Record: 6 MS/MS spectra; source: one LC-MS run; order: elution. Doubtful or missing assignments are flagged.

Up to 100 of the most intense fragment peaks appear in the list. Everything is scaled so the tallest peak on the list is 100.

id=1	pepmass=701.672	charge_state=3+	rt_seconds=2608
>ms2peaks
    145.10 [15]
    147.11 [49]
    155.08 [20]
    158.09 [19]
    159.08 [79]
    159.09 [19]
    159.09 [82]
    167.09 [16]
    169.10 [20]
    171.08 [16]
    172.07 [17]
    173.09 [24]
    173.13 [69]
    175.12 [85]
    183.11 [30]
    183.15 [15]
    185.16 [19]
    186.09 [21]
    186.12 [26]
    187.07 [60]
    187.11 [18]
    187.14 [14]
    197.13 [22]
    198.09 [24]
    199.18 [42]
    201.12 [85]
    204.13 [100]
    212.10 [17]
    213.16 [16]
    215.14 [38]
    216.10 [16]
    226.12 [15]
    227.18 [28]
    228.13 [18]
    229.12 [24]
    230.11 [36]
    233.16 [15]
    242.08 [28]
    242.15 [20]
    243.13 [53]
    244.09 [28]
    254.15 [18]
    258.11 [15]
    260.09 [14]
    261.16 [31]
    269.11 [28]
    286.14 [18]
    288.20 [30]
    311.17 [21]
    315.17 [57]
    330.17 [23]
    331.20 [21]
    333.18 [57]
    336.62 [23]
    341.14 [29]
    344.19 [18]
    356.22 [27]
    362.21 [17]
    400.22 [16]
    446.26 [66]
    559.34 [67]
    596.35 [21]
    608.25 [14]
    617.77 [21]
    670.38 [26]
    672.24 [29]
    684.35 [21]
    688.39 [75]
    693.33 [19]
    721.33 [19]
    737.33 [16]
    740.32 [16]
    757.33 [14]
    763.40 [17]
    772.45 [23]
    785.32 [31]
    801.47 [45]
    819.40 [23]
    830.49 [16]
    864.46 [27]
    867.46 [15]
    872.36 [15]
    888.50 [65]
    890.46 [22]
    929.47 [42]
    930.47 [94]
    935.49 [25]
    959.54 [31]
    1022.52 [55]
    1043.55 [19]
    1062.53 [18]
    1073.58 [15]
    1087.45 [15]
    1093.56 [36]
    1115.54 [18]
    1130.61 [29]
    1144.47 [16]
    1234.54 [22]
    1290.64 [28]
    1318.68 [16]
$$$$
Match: AGDM[Oxidation]SH[Carbamidomethyl]ISTGGGASLELLEGK - 65%; or anything else - 35%
Annotation:
| m/z | ion |
|---|---|
| 147.11 | y(1) |
| 204.13 | y(2) |
| 333.18 | y(3) |
| 167.09 | y(3)++ |
| 446.26 | y(4) |
| 559.34 | y(5) |
| 688.39 | y(6) |
| 801.47 | y(7) |
| 888.50 | y(8) |
| 959.54 | y(9) |
| 1073.58 | y(11) |
| 1130.61 | y(12) |
| 1318.68 | y(14) |
| 930.47 | y(18)++ |
| 244.09 | b(3) |
| 672.24 | b(6) |
| 336.62 | b(6)++ |
| 785.32 | b(7) |
| 872.36 | b(8) |
| 1087.45 | b(11) |
| 1144.47 | b(12) |
| 608.25 | b(13)++ |
| 186.12 | y(2)-H2O |
| 187.11 | y(2)-NH3 |
| 315.17 | y(3)-H2O |
| 670.38 | y(6)-H2O |
| 721.33 | b(7)-CH4SO |
| 216.10 | a(3) |
| 757.33 | a(7) |
| 172.07 | int GGG |
| 186.09 | int GGA |
| 330.17 | int SLE |
| 356.22 | int LEL |

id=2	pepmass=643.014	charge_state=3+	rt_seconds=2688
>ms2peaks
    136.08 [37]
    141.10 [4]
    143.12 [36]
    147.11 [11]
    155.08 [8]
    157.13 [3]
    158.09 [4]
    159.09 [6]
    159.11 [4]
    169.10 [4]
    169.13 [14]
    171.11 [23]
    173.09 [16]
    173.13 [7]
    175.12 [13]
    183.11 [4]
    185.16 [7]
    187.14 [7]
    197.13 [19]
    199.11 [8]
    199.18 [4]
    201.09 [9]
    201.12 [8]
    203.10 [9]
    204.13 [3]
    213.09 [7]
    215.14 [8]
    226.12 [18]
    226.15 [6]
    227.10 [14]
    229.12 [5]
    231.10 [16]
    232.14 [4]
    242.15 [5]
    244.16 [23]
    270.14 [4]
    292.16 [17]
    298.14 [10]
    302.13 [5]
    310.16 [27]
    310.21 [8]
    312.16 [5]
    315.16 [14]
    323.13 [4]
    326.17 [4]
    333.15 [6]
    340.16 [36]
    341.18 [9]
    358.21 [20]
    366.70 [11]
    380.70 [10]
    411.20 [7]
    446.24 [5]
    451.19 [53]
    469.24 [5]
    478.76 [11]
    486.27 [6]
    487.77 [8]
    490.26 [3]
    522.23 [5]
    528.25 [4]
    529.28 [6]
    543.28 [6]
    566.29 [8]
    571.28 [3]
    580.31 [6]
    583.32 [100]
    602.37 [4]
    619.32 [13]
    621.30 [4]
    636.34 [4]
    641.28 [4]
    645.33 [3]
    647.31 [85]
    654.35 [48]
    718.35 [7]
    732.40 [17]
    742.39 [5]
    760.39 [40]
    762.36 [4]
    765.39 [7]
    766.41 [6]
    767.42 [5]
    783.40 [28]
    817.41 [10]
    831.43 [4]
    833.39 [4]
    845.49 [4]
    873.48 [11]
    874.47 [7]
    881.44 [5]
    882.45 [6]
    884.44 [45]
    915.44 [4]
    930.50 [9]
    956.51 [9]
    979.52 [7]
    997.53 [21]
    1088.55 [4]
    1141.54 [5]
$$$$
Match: VAPEAH[Oxidation]PVLLTEAPQNPK - 60%; or VAP[Oxidation]EAHPVLLTEAPQNPK - 10%; or anything else - 30%
Annotation, taking the likeliest candidate:
| m/z | ion |
|---|---|
| 147.11 | y(1) |
| 244.16 | y(2) |
| 358.21 | y(3) |
| 486.27 | y(4) |
| 583.32 | y(5) |
| 292.16 | y(5)++ |
| 654.35 | y(6) |
| 783.40 | y(7) |
| 884.44 | y(8) |
| 997.53 | y(9) |
| 171.11 | b(2) |
| 621.30 | b(6) |
| 718.35 | b(7) |
| 817.41 | b(8) |
| 930.50 | b(9) |
| 226.15 | y(2)-H2O |
| 341.18 | y(3)-NH3 |
| 469.24 | y(4)-NH3 |
| 566.29 | y(5)-NH3 |
| 765.39 | y(7)-H2O |
| 979.52 | y(9)-H2O |
| 490.26 | y(9)-H2O++ |
| 882.45 | b(17)-NH3++ |
| 143.12 | a(2) |
| 298.14 | int APE |
| 302.13 | int TEA |
| 310.21 | int PVL |
| 340.16 | int PQN |
| 411.20 | int APQN |
| 451.19 | int PEAH[Oxidation] |
| 647.31 | int PEAH[Oxidation]PV |

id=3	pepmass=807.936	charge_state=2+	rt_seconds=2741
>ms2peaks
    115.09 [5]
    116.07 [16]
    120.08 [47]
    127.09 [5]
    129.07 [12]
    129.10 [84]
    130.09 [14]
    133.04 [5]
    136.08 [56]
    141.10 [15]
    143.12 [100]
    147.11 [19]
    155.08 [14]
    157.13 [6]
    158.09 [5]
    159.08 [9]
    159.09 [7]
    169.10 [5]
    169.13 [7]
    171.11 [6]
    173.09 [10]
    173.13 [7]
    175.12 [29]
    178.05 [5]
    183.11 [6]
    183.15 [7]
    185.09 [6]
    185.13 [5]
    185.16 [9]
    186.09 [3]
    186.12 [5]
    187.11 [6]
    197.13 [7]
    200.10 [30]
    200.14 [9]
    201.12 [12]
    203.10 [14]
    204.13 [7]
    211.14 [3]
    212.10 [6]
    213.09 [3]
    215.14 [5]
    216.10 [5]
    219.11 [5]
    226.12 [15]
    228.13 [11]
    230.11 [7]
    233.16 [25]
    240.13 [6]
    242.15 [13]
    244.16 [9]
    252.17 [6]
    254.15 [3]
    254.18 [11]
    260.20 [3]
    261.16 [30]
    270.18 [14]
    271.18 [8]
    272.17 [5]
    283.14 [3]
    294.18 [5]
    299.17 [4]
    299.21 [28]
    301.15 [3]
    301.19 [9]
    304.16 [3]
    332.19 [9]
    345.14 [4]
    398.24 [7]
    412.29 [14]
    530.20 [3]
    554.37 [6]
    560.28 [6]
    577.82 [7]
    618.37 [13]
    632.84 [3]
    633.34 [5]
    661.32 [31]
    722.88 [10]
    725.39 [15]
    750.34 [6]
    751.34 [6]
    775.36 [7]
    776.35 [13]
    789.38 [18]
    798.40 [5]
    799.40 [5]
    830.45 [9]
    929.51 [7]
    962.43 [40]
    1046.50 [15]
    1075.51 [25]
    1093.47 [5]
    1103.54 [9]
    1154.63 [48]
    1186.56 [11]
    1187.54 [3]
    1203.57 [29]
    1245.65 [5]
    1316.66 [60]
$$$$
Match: [Carbamidomethyl]-IKLQIWDTAGQER - 85%; or anything else - 15%
Annotation:
| m/z | ion |
|---|---|
| 175.12 | y(1) |
| 304.16 | y(2) |
| 560.28 | y(5) |
| 661.32 | y(6) |
| 776.35 | y(7) |
| 962.43 | y(8) |
| 1075.51 | y(9) |
| 1203.57 | y(10) |
| 1316.66 | y(11) |
| 722.88 | y(12)++ |
| 171.11 | b(1) |
| 299.21 | b(2) |
| 412.29 | b(3) |
| 158.09 | y(1)-NH3 |
| 143.12 | a(1) |
| 212.10 | int TAG-H2O |
| 230.11 | int TAG |
| 159.09 | imm(W) |

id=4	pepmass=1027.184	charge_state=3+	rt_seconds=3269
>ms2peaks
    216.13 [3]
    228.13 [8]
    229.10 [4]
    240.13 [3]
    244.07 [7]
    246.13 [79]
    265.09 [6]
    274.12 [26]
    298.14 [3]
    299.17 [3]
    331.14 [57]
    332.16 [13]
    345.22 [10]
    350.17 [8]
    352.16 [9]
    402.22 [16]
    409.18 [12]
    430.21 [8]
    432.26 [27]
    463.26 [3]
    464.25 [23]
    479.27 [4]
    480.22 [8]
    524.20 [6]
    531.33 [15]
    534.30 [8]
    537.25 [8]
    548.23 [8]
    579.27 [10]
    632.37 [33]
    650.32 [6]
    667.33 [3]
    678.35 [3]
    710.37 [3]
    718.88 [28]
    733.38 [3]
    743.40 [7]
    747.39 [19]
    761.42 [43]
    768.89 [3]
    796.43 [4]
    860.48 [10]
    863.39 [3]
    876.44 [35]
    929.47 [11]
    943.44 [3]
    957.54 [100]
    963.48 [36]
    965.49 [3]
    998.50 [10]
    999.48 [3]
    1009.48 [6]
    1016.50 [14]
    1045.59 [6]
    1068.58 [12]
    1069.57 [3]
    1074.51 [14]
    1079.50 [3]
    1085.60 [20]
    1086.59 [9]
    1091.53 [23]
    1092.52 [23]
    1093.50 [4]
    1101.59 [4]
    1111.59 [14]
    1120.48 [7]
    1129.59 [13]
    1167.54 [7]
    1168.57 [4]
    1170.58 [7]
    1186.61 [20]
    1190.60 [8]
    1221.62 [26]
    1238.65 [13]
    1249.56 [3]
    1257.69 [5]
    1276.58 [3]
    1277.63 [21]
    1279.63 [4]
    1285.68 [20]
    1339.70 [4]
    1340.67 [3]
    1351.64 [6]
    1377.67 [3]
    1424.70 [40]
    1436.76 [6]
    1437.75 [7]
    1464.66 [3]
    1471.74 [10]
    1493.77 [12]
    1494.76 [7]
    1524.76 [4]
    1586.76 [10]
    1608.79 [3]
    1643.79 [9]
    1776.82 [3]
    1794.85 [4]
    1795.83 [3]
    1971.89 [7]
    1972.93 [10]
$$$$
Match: VSYILTHDSIGVGEDGPTH[Oxidation]QPVETVSGLR - 75%; or anything else - 25%
Annotation:
| m/z | ion |
|---|---|
| 345.22 | y(3) |
| 432.26 | y(4) |
| 531.33 | y(5) |
| 632.37 | y(6) |
| 761.42 | y(7) |
| 860.48 | y(8) |
| 957.54 | y(9) |
| 479.27 | y(9)++ |
| 1085.60 | y(10) |
| 1238.65 | y(11) |
| 1339.70 | y(12) |
| 1436.76 | y(13) |
| 718.88 | y(13)++ |
| 1493.77 | y(14) |
| 747.39 | y(14)++ |
| 1608.79 | y(15) |
| 1794.85 | y(17) |
| 350.17 | b(3) |
| 463.26 | b(4) |
| 929.47 | b(8) |
| 1016.50 | b(9) |
| 1129.59 | b(10) |
| 1186.61 | b(11) |
| 1285.68 | b(12) |
| 1471.74 | b(14) |
| 1586.76 | b(15) |
| 1643.79 | b(16) |
| 743.40 | y(7)-H2O |
| 534.30 | y(10)-H2O++ |
| 1221.62 | y(11)-NH3 |
| 710.37 | y(13)-NH3++ |
| 332.16 | b(3)-H2O |
| 796.43 | b(7)-H2O |
| 998.50 | b(9)-H2O |
| 1111.59 | b(10)-H2O |
| 1257.69 | a(12) |
| 352.16 | int PTH[Oxidation] |
| 480.22 | int PTH[Oxidation]Q |

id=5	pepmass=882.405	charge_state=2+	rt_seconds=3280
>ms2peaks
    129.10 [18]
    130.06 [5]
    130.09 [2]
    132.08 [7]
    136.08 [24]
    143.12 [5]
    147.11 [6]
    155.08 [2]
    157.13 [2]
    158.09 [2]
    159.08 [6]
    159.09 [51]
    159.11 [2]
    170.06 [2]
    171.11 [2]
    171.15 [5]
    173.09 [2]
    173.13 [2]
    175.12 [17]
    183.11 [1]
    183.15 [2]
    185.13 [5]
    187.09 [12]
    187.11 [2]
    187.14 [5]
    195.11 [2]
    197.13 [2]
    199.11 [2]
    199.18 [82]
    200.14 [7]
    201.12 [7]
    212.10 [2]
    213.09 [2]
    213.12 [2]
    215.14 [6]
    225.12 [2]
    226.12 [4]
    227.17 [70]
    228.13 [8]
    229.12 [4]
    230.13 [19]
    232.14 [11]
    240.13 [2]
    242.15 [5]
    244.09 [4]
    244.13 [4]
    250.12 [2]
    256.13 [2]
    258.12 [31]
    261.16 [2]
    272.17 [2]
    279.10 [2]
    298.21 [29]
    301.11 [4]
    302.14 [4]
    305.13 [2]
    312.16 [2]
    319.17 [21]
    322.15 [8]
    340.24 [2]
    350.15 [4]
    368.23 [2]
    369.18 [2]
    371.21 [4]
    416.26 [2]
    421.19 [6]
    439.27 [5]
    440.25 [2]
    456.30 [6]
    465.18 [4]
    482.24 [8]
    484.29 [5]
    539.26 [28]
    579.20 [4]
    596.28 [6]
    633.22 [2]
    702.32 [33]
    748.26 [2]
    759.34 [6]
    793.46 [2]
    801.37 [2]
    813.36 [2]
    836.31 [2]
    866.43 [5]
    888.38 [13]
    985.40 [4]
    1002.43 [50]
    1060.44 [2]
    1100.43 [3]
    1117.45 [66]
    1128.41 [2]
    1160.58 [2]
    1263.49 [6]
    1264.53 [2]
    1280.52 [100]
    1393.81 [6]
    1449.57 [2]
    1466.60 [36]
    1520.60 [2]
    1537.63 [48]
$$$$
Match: LIAWYDNE[Carbamidomethyl]YGYSGR - 75%; or anything else - 25%
Annotation:
| m/z | ion |
|---|---|
| 175.12 | y(1) |
| 232.14 | y(2) |
| 319.17 | y(3) |
| 482.24 | y(4) |
| 539.26 | y(5) |
| 702.32 | y(6) |
| 888.38 | y(7) |
| 1002.43 | y(8) |
| 1117.45 | y(9) |
| 1280.52 | y(10) |
| 1466.60 | y(11) |
| 1537.63 | y(12) |
| 227.17 | b(2) |
| 298.21 | b(3) |
| 484.29 | b(4) |
| 158.09 | y(1)-NH3 |
| 302.14 | y(3)-NH3 |
| 985.40 | y(8)-NH3 |
| 1100.43 | y(9)-NH3 |
| 1263.49 | y(10)-NH3 |
| 1449.57 | y(11)-NH3 |
| 1520.60 | y(12)-NH3 |
| 199.18 | a(2) |
| 456.30 | a(4) |
| 157.13 | int IA-CO |
| 185.13 | int IA |
| 230.13 | int AW-CO |
| 258.12 | int AW |
| 279.10 | int YD |
| 301.11 | int NE[Carbamidomethyl] |
| 322.15 | int WY-CO |
| 350.15 | int WY |
| 371.21 | int IAW |
| 421.19 | int AWY |
| 465.18 | int WYD |
| 579.20 | int YDNE[Carbamidomethyl] |
| 136.08 | imm(Y) |
| 159.09 | imm(W) |

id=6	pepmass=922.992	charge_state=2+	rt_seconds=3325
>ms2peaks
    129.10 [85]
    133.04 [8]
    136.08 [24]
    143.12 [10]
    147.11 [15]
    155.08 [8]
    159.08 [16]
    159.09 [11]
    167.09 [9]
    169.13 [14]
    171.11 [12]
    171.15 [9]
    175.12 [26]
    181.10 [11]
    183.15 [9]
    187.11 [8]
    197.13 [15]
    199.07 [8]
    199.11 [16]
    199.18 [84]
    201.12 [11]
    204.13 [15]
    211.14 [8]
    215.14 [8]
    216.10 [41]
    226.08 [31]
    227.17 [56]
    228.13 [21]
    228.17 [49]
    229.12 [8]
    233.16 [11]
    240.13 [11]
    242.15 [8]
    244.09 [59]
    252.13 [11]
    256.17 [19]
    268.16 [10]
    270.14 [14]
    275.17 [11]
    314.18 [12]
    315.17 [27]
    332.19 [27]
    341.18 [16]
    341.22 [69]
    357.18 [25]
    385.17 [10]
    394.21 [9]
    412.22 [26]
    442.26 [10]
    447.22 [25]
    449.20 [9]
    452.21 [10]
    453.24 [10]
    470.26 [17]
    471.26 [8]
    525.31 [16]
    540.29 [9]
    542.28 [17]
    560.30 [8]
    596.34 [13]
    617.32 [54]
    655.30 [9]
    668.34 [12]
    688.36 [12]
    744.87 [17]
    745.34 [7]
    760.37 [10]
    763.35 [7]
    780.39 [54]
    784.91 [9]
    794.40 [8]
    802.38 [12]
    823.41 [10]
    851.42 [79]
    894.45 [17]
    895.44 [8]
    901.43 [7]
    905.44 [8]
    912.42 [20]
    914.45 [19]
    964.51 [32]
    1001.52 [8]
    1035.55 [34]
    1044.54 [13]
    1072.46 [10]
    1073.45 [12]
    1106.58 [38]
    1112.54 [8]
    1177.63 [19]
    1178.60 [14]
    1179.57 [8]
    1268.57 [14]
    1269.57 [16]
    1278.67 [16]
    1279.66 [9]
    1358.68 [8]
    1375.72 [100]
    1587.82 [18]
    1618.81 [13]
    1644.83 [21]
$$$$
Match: IINEPTAAAIAYGLDQK[Carbamidomethyl] - 40%; or anything else - 60%
Annotation:
| m/z | ion |
|---|---|
| 204.13 | y(1) |
| 332.19 | y(2) |
| 447.22 | y(3) |
| 560.30 | y(4) |
| 617.32 | y(5) |
| 780.39 | y(6) |
| 851.42 | y(7) |
| 964.51 | y(8) |
| 1035.55 | y(9) |
| 1106.58 | y(10) |
| 1177.63 | y(11) |
| 1278.67 | y(12) |
| 1375.72 | y(13) |
| 688.36 | y(13)++ |
| 1618.81 | y(15) |
| 227.17 | b(2) |
| 341.22 | b(3) |
| 470.26 | b(4) |
| 187.11 | y(1)-NH3 |
| 314.18 | y(2)-H2O |
| 315.17 | y(2)-NH3 |
| 763.35 | y(6)-NH3 |
| 1358.68 | y(13)-NH3 |
| 453.24 | b(4)-NH3 |
| 199.18 | a(2) |
| 442.26 | a(4) |
| 143.12 | int GL-CO |
| 171.11 | int GL |
| 181.10 | int PT-H2O |
| 199.11 | int PT |
| 201.12 | int LD-CO |
| 216.10 | int NE-CO |
| 226.08 | int NE-H2O |
| 228.13 | int IN |
| 229.12 | int LD |
| 244.09 | int NE |
| 252.13 | int PTA-H2O |
| 256.17 | int AAI |
| 270.14 | int PTA |
| 341.18 | int PTAA |
| 357.18 | int INE |
| 412.22 | int PTAAA |
| 449.20 | int YGLD |
| 136.08 | imm(Y) |

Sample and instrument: Origin (species): Phaeodactylum tricornutum. Enzyme used for proteolysis: trypsin. The data come from Q Exactive Plus.